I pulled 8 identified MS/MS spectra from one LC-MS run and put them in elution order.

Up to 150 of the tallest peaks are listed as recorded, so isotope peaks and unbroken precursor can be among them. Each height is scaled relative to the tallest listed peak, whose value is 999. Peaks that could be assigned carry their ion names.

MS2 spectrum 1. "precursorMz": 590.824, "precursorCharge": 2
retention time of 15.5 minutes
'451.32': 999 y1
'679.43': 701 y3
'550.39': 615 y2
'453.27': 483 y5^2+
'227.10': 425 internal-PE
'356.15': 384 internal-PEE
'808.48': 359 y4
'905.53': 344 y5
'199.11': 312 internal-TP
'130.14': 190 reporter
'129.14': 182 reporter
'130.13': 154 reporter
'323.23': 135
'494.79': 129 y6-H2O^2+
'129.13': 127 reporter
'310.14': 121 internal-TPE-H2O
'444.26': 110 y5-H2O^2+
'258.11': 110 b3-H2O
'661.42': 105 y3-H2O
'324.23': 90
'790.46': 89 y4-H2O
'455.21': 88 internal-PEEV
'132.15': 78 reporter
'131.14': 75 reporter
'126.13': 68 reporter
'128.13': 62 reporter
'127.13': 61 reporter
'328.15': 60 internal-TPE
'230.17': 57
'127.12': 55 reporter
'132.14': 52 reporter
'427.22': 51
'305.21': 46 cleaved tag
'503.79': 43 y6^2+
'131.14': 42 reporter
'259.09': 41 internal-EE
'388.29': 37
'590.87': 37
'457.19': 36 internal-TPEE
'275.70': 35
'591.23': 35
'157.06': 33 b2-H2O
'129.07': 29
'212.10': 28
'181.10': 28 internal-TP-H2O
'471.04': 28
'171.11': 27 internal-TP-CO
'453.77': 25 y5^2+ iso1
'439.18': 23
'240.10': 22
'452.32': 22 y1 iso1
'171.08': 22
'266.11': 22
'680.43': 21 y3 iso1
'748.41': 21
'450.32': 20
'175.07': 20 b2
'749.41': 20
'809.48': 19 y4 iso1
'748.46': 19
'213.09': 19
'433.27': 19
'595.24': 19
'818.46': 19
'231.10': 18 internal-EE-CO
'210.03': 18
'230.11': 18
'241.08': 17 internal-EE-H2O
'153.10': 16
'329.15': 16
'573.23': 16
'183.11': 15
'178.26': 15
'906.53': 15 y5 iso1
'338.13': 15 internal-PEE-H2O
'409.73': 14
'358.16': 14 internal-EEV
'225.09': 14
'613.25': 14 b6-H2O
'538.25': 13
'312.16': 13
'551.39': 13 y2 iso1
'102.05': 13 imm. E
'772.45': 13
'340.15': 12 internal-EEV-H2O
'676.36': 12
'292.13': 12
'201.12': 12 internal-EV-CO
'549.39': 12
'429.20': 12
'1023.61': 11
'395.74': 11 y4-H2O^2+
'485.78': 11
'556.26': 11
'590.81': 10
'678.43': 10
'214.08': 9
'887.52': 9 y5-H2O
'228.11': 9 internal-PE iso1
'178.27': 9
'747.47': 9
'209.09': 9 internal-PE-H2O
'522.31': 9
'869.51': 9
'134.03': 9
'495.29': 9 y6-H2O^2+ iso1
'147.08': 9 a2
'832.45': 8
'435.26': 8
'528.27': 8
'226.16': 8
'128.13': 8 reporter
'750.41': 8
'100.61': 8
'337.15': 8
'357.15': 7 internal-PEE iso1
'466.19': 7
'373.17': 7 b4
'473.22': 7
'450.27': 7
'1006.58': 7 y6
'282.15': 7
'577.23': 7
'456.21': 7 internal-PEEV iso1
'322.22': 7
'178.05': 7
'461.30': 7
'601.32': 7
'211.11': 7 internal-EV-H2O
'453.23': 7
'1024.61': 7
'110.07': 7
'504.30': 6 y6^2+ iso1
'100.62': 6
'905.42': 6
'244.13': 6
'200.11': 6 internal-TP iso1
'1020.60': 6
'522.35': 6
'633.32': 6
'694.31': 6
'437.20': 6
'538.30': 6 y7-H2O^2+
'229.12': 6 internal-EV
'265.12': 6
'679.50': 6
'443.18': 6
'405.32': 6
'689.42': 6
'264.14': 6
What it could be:
- SSTPEEVK[+304.2071], near certain
Modifications: a TMTpro tag on K8
Theoretical neutral mass: 1179.6308 Da
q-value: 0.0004

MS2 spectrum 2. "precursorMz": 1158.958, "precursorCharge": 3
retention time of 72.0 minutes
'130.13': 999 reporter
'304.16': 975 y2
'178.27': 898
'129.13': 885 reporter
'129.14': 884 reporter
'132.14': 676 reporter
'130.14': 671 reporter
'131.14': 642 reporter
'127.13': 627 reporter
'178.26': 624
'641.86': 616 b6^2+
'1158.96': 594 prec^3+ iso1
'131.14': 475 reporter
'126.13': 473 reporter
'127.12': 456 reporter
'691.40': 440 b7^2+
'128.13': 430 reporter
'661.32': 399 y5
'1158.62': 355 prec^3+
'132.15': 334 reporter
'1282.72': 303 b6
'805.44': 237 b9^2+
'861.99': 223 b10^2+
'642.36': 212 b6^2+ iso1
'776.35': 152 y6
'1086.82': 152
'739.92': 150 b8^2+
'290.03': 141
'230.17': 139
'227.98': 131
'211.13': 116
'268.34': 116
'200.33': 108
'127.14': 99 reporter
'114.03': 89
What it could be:
- [+304.2071]-VK[+304.2071]DTDDVPMILVGNK[+304.2071]C[+57.0215]DLEDER at M+1, very likely
Modifications: a TMTpro tag on the N-terminus, a TMTpro tag on K2, a TMTpro tag on K15 and carbamidomethylation on C16
Theoretical neutral mass: 3472.8363 Da
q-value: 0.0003

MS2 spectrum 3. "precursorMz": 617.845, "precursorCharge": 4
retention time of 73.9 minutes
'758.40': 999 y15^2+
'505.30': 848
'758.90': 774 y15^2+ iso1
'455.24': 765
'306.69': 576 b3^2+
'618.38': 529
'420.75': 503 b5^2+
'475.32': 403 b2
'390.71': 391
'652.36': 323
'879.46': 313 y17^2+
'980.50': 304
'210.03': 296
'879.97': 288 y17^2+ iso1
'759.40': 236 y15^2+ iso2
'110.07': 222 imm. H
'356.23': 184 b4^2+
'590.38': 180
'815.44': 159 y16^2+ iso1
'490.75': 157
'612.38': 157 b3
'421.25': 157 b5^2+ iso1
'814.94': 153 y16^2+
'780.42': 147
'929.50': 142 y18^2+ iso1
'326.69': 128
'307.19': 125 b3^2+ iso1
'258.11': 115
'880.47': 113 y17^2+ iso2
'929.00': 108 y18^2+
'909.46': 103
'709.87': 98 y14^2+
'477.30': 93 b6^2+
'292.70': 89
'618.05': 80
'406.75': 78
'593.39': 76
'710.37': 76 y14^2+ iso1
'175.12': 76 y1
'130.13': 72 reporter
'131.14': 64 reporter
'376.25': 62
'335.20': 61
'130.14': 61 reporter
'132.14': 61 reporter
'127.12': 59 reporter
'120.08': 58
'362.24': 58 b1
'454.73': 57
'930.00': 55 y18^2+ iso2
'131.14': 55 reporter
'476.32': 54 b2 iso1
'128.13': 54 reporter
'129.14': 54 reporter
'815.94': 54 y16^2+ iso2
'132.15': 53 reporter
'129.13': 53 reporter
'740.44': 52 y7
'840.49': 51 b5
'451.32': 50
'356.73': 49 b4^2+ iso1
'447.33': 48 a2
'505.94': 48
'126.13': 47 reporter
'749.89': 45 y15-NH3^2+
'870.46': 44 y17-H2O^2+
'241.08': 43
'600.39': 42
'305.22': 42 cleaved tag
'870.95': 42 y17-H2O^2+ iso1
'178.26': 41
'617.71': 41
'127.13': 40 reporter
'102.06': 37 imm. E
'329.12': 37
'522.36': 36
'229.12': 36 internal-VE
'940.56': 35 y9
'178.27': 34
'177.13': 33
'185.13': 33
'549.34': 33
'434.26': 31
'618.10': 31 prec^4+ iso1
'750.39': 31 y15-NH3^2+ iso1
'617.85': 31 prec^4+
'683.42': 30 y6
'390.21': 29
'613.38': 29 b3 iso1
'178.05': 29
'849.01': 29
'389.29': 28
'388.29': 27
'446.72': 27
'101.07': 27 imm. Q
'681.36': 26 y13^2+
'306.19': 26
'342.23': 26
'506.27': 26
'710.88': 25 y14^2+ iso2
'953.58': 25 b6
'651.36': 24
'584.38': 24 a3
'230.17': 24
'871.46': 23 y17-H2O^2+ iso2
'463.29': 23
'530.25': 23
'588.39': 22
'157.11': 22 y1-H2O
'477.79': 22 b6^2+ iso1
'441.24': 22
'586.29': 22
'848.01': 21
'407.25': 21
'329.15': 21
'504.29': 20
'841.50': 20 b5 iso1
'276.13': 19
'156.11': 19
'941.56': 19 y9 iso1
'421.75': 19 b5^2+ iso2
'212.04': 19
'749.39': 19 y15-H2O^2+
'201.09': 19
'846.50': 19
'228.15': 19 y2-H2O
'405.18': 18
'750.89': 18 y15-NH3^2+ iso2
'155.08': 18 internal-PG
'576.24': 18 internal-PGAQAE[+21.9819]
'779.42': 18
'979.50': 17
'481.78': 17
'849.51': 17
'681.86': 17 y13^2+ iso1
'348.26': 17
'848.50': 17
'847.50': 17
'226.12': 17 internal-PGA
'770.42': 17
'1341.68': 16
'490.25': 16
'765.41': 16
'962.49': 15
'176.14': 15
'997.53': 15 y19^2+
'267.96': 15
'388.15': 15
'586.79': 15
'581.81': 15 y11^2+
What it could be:
- [+304.2071]-GIHVEIPGAQAESLGPLQVAR with a sodium ion in place of a proton (+21.982 Da) (unlocalised), very likely

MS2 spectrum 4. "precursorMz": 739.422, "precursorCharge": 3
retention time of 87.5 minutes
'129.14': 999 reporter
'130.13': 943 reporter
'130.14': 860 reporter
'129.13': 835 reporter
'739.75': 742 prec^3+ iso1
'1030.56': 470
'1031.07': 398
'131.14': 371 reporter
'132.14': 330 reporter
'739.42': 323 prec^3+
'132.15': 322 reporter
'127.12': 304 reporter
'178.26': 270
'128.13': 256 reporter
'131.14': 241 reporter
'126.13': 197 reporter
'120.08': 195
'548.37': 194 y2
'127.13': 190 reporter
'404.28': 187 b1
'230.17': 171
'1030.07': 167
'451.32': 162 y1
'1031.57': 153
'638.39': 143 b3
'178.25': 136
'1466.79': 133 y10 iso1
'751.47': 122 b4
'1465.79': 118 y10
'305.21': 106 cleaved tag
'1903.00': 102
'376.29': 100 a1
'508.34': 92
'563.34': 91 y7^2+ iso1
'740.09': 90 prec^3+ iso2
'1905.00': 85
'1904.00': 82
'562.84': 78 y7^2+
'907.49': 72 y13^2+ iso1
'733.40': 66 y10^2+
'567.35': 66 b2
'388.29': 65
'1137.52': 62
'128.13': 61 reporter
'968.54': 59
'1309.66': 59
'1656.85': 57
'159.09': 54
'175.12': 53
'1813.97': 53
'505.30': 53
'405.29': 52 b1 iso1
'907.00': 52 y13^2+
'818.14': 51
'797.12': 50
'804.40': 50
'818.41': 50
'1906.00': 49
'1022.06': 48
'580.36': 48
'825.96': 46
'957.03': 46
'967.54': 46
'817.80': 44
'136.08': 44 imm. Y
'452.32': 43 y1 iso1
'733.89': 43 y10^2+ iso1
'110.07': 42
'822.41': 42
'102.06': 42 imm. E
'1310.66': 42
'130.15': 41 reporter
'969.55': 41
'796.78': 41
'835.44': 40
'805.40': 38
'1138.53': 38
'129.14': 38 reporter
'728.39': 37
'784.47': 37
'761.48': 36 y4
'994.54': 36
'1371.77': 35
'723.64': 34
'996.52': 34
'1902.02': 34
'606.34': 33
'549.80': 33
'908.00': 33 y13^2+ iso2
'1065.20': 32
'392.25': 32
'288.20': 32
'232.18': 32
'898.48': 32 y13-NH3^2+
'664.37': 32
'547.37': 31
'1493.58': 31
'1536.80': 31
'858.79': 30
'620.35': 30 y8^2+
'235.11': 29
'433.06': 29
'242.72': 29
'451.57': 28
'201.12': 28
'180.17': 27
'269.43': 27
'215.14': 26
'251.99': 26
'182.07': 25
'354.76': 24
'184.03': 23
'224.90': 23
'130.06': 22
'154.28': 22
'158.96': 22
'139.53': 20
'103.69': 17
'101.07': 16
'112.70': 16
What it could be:
- [+304.2071]-VYALPEDLVEVNPK[+304.2071] with a sodium ion in place of a proton (+21.982 Da); the site is not settled, very likely

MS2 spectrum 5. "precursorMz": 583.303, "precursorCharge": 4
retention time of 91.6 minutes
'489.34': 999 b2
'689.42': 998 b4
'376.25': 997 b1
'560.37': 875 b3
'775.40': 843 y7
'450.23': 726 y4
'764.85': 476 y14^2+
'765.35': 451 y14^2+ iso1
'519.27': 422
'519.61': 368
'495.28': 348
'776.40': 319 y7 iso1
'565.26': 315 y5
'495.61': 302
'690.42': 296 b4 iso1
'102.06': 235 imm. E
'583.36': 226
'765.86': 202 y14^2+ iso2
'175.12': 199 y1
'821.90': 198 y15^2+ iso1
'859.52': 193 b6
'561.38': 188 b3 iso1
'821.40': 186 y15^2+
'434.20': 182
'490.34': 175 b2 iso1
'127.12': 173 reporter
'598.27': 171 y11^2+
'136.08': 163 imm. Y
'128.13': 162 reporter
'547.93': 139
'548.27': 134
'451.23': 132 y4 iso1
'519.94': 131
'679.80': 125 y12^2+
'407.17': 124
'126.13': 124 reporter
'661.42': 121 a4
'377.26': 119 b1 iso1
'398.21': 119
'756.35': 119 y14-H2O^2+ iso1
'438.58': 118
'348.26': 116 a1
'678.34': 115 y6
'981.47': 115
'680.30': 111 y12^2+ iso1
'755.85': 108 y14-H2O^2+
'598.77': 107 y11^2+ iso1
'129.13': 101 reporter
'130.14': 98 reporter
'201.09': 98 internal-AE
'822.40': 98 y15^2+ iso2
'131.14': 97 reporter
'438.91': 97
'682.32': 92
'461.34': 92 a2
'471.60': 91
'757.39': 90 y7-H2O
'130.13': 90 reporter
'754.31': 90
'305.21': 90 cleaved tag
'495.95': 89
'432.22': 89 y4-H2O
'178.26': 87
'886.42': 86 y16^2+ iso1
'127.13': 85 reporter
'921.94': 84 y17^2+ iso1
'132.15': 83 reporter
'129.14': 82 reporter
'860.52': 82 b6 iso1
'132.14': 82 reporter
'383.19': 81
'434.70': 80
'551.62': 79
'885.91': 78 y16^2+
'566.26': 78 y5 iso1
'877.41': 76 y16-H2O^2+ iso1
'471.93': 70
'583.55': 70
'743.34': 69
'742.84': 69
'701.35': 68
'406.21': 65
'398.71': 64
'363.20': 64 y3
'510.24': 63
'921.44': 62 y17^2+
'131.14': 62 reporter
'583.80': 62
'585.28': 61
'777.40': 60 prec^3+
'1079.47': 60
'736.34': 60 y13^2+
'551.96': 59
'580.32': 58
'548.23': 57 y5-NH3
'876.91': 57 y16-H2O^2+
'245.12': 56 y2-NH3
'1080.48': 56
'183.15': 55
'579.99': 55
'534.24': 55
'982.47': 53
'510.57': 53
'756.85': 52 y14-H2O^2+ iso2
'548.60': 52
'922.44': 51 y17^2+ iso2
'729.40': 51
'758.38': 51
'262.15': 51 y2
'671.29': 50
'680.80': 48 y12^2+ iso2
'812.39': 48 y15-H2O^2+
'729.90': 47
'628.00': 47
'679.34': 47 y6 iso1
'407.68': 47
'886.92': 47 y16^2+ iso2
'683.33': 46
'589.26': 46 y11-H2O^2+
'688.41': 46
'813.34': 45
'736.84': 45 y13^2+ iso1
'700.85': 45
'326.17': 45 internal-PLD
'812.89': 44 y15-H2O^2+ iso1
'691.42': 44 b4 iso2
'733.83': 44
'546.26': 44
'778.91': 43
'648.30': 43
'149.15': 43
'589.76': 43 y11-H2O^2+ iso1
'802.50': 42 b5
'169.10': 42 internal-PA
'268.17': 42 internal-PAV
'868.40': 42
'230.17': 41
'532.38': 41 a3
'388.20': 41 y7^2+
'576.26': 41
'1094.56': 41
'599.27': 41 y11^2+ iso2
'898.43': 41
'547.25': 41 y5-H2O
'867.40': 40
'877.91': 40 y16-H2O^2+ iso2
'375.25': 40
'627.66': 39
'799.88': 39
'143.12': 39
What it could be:
- [+304.2071]-AIAELGIYPAVDPLDSTSR plus a calcium ion in place of two protons (+37.947 Da), site not determined, very likely

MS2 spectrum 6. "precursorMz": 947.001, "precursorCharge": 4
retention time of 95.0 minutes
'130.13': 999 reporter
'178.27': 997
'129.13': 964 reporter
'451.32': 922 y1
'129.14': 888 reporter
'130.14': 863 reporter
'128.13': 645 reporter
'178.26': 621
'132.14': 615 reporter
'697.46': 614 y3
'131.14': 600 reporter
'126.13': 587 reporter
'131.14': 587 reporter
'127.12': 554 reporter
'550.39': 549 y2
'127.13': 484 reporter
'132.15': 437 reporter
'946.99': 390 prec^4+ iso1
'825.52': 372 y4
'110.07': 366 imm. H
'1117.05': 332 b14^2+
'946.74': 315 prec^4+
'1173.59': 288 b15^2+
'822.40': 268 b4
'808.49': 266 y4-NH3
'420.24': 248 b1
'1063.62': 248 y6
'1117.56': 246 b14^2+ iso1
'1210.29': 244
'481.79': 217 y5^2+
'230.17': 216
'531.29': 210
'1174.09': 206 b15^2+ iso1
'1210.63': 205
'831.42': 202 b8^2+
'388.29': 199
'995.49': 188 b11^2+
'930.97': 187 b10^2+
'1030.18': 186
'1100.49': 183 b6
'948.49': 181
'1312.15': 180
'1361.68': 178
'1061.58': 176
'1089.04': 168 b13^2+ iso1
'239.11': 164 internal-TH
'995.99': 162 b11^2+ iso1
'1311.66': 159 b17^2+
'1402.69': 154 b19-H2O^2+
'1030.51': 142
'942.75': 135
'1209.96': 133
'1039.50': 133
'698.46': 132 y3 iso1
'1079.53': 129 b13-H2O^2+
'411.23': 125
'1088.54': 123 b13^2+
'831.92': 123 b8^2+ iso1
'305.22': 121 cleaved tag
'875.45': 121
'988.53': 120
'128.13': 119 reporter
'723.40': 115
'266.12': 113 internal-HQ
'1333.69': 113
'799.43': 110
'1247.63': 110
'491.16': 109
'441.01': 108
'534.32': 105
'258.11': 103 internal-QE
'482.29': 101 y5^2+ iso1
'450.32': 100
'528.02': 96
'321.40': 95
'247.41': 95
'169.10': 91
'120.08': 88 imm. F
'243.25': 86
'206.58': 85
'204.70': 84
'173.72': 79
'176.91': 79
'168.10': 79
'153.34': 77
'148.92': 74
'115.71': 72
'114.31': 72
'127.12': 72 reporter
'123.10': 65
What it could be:
- [+304.2071]-DWTDYDEK[+304.2071]AQESVGIFEVTHQFVK[+304.2071] at M+1, near certain
Modifications: a TMTpro tag on the N-terminus, a TMTpro tag on K8 and a TMTpro tag on K24
Theoretical neutral mass: 3782.9613 Da
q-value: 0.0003

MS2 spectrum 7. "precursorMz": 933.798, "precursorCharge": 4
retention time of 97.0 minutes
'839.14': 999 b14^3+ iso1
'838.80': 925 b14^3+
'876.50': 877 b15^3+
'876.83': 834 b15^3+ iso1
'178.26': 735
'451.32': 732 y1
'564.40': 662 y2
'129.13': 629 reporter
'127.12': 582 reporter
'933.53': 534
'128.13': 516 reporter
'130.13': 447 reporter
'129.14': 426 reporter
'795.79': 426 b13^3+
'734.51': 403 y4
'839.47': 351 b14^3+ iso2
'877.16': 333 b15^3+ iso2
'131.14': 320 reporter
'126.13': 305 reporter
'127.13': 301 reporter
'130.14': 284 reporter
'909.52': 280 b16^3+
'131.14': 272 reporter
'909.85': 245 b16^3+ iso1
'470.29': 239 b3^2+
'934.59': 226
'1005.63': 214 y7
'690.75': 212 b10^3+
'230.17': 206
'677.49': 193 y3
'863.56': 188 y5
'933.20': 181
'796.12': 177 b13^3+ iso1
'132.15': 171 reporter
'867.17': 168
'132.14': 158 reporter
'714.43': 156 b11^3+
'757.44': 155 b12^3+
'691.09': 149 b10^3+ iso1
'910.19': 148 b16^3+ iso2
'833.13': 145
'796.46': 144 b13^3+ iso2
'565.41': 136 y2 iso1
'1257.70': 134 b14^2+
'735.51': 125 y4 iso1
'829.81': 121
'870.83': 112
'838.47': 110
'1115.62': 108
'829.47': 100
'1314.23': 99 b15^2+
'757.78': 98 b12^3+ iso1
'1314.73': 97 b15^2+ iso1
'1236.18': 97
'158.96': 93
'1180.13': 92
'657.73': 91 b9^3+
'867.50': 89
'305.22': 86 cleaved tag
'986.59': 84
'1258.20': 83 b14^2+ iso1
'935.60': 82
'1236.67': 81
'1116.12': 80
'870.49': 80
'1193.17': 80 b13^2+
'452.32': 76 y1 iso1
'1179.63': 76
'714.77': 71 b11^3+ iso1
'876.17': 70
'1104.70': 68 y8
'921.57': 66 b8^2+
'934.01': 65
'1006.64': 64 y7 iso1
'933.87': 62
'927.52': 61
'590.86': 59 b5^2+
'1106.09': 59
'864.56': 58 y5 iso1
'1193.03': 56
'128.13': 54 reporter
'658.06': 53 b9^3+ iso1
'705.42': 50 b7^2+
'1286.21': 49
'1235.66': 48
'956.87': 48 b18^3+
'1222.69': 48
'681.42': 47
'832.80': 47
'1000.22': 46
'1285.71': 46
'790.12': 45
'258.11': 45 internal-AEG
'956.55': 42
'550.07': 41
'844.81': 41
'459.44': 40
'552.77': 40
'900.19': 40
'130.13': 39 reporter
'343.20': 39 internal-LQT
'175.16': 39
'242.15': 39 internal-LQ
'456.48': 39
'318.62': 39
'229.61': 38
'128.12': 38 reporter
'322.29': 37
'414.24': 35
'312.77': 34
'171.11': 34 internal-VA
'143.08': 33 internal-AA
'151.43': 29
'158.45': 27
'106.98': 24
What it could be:
- [+304.2071]-SK[+304.2071]DLQTQK[+304.2071]EVAEDELVAAEGLLK[+304.2071] at M+1, near certain
Modifications: a TMTpro tag on the N-terminus, a TMTpro tag on K2, a TMTpro tag on K8 and a TMTpro tag on K23
Theoretical neutral mass: 3730.1510 Da
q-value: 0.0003

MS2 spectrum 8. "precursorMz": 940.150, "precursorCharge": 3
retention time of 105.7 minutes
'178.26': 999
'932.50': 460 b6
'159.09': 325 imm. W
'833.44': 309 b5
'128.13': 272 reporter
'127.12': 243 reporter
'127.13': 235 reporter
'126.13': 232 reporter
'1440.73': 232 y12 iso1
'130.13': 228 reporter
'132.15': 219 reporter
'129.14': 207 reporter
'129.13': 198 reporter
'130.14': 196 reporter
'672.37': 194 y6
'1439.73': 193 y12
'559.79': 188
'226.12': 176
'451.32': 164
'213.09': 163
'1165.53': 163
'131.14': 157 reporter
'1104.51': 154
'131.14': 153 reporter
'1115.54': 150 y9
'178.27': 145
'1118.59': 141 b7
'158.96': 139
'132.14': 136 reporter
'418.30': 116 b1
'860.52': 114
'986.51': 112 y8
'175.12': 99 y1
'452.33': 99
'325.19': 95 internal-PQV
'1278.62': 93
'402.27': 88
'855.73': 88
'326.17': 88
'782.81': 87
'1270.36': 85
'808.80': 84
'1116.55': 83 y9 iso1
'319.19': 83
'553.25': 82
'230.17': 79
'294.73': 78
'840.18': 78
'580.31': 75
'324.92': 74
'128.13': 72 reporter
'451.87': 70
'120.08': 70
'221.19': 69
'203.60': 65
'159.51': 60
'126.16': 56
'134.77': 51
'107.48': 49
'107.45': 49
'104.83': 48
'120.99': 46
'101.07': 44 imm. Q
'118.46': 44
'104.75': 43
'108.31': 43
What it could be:
- [+304.2071]-LGDQDVWM[+15.9949]LPQVEWQPGETLR at M+1, very likely
Modifications: a TMTpro tag on the N-terminus and oxidation on M8
Theoretical neutral mass: 2816.4128 Da
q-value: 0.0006

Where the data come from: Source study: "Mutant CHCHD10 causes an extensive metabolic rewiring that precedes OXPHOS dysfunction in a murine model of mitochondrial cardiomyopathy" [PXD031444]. Organism(s): Mus musculus. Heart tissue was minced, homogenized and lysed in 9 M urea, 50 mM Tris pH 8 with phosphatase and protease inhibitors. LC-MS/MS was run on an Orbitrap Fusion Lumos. Conditions of this sample: material: heart. The protease used was trypsin. Fragmentation was carried out by HCD, with Orbitrap Fusion Lumos as the instrument.